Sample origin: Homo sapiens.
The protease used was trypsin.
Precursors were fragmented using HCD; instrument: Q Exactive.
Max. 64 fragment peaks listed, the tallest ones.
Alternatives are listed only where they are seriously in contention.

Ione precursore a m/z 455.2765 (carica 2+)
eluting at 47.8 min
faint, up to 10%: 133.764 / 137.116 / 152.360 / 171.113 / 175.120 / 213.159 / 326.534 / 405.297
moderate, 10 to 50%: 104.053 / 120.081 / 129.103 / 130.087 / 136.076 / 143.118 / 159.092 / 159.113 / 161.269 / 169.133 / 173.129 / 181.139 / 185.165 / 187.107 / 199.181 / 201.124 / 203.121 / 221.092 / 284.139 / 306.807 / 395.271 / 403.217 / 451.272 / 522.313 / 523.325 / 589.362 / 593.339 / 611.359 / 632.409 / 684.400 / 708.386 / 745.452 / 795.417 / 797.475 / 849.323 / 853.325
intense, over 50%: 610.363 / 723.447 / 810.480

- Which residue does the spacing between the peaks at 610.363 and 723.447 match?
  Spacing 113.084 -> leucine or isoleucine (L/I), residue mass 113.084.

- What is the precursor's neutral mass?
  908.538 Da, which is the difference m/z − 1.00728 multiplied by 2.

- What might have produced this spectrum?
  1. VSISQLTR[Label:13C(6)], 0.99

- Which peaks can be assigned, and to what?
  159.113 (a2), 181.139 (y1), 187.107 (b2), 395.271 (y3), 523.325 (y4), 593.339 (y5-NH3), 610.363 (y5), 723.447 (y6), 810.480 (y7)